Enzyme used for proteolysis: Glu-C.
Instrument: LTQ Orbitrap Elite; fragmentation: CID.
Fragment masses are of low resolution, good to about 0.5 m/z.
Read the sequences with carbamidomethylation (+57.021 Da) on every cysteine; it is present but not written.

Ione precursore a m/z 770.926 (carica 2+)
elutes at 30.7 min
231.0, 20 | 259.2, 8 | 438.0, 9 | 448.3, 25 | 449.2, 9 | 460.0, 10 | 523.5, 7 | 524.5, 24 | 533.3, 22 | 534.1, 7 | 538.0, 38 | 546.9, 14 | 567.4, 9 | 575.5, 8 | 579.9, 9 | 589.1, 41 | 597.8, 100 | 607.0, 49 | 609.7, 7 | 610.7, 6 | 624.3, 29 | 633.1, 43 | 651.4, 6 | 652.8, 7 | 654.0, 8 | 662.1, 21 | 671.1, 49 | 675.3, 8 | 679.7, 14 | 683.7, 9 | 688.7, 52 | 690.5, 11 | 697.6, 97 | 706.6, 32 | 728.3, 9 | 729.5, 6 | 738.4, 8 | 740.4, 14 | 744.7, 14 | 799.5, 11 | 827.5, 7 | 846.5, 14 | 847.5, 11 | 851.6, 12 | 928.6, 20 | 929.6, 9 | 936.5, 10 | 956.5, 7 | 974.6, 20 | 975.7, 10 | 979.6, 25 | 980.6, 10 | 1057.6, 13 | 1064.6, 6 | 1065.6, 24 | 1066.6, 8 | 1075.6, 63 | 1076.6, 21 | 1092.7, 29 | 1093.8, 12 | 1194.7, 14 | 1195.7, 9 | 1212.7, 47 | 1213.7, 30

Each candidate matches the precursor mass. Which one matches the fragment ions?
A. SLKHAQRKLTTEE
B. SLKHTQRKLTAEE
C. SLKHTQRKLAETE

Pick B, SLKHTQRKLTAEE. Matching b and y ions: 7 for A, 17 for B and 15 for C.

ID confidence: 0.99
Assignments:
ion	m/z
y2-18	259.2
b4-18	448.3
y4	449.2
b9^2	546.9
b5	567.4
y10^2	607.0
b11^2	633.1
y11^2	671.1
y6	690.5
b12^2	697.6
y7	846.5
b7	851.6
y8-18	956.5
y8	974.6
y8 M+1	975.7
b8	979.6
b8 M+1	980.6
y9-18	1057.6
a9	1064.6
y9	1075.6
y9 M+1	1076.6
b9	1092.7
b9 M+1	1093.8
y10-18	1194.7
y10	1212.7
y10 M+1	1213.7